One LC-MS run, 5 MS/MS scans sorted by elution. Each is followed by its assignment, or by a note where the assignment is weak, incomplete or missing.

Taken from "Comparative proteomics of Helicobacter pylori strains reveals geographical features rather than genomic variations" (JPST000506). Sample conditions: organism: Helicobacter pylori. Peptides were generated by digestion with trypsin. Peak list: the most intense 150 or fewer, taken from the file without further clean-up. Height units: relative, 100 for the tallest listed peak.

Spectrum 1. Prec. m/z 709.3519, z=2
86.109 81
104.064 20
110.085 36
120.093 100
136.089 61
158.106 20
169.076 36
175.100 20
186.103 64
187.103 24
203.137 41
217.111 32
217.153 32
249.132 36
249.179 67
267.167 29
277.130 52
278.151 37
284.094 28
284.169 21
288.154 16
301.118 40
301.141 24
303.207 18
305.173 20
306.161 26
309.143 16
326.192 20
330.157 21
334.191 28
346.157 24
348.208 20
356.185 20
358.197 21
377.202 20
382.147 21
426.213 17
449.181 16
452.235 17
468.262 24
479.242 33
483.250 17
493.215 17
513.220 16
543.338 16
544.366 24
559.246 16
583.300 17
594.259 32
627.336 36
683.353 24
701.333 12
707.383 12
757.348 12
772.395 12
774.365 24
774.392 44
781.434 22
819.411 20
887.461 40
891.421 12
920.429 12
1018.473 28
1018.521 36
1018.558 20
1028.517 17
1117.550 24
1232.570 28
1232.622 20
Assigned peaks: 627.336 y(5), 774.392 y(6), 887.461 y(7), 1018.521 y(8), 1117.550 y(9), 1232.622 y(10), 301.118 b(3), 305.173 y(2)-NH3, 452.235 y(3)-NH3, 757.348 y(6)-NH3, 284.094 b(3)-NH3, 513.220 b(5)-H2O, 774.365 b(7)-NH3
Candidates:
#1 NADVMLFSAFFR (confidence 0.99)
Share of listed intensity explained: 19%
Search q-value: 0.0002

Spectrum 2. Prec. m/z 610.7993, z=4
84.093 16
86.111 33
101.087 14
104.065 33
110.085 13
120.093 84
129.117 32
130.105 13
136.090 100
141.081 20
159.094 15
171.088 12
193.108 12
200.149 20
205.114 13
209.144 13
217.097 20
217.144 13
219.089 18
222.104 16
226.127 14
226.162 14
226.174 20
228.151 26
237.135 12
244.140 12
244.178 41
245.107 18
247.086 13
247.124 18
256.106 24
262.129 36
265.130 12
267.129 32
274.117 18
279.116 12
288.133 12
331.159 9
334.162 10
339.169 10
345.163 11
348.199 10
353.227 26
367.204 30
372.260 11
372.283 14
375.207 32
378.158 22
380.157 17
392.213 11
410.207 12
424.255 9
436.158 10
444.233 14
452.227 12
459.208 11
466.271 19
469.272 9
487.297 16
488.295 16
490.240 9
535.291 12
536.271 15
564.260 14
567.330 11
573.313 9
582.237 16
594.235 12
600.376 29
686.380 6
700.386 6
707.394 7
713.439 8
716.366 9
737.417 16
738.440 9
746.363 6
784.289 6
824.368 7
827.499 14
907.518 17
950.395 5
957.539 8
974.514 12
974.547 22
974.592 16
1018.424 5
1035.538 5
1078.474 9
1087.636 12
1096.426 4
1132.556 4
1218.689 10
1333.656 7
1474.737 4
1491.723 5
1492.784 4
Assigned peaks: 372.260 y(3), 487.297 y(4), 244.140 y(4)(2+), 600.376 y(5), 713.439 y(6), 827.499 y(7), 974.547 y(8), 1087.636 y(9), 1218.689 y(10), 582.237 b(5), 469.272 y(4)-H2O, 957.539 y(8)-NH3, 1474.737 y(13)-NH3, 737.417 y(13)-H2O(2+), 784.289 b(7)-H2O
Candidates:
#1 ADMYTYGFGTDMLFNIIDKPK (confidence 0.90)
Share of listed intensity explained: 12%
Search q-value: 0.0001

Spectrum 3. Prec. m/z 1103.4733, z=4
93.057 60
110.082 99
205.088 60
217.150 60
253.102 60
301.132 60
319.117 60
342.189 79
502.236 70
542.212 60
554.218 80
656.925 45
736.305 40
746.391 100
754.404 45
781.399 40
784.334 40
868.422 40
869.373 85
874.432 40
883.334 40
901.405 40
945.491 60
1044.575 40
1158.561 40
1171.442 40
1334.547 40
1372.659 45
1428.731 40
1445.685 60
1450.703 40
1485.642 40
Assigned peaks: 746.391 y(6), 874.432 y(7), 945.491 y(8), 1044.575 y(9), 1158.561 y(10), 1445.685 y(13), 1428.731 y(13)-NH3
Candidates:
#1 MGNANMIDSMIHDGLWDAFNDYHM(ox)GITADNVAQAYHISR (confidence 0.15)
#2 MGNANMIDSM(ox)IHDGLWDAFNDYHMGITADNVAQAYHISR (confidence 0.15)
#3 MGNANM(ox)IDSMIHDGLWDAFNDYHMGITADNVAQAYHISR (confidence 0.15)
#4 M(ox)GNANMIDSMIHDGLWDAFNDYHMGITADNVAQAYHISR (confidence 0.15)
Positional isomers that this scan does not fully resolve.

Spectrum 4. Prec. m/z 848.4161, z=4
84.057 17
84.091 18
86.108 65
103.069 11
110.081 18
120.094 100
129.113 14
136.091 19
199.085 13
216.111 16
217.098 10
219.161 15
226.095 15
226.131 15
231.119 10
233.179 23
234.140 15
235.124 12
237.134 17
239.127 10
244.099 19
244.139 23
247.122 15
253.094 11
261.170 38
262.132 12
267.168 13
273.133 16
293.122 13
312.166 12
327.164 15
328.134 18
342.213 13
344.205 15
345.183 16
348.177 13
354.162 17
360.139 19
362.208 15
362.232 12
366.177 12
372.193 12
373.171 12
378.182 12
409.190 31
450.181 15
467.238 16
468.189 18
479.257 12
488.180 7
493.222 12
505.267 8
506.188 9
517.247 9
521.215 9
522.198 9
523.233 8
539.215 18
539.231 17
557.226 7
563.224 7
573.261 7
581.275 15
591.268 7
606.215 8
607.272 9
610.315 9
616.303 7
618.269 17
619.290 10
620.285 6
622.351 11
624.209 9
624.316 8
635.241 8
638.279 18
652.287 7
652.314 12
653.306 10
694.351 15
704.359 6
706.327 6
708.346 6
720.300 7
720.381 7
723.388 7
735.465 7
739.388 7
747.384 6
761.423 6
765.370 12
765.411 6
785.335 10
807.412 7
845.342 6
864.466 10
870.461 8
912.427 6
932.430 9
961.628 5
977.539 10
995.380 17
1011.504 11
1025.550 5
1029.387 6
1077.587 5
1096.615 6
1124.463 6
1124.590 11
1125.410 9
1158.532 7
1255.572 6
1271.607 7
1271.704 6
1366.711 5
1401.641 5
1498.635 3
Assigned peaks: 362.208 y(3), 622.351 y(5), 735.465 y(6), 961.628 y(8), 372.193 b(4), 765.370 b(7), 995.380 b(9), 1255.572 b(11), 1498.635 b(13), 244.139 y(2)-NH3, 344.205 y(3)-H2O, 345.183 y(3)-NH3, 864.466 y(15)-H2O(2+), 618.269 b(6)-H2O, 619.290 b(6)-NH3, 1124.463 b(10)-H2O, 1125.410 b(10)-NH3, 620.285 b(6)-NH3 isotope
Candidates:
#1 LSGNTYEDDFIENFFVANTHDILLFITNK (confidence 0.60)

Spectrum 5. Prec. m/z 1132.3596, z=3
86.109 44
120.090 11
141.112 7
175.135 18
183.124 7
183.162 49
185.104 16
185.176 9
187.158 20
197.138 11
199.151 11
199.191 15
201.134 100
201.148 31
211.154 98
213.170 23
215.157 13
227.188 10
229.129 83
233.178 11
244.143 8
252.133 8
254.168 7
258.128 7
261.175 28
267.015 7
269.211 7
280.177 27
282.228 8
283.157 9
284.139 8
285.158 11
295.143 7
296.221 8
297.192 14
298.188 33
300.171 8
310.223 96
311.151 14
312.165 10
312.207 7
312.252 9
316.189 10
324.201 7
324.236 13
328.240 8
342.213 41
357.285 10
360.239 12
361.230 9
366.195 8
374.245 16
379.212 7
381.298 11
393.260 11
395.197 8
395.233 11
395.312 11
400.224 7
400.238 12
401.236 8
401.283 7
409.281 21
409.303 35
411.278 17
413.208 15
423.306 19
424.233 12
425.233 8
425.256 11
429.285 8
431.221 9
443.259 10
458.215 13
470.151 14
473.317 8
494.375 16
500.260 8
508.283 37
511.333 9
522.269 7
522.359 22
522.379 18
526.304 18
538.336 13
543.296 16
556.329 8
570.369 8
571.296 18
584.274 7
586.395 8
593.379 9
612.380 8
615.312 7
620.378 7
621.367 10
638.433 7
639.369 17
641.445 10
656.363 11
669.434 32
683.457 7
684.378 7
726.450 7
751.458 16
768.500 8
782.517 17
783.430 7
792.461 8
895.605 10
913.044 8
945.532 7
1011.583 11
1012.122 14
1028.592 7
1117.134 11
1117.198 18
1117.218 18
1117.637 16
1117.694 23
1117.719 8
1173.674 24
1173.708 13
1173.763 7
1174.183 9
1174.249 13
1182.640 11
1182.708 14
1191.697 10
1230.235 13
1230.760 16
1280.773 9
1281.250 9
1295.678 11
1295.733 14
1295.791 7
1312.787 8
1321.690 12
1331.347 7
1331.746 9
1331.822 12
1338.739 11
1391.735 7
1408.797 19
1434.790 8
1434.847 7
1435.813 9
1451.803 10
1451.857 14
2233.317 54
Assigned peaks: 400.238 y(3), 556.329 y(4), 768.500 y(6), 1191.697 y(9), 1338.739 y(10), 1451.857 y(11), 726.450 y(11)(2+), 1011.583 y(8)-NH3, 1321.690 y(10)-NH3, 1434.847 y(11)-NH3, 751.458 b(7)-NH3
Candidates:
#1 GQIKDILTTLLPLVVLLLIFYFLIVRPQR (confidence 0.60)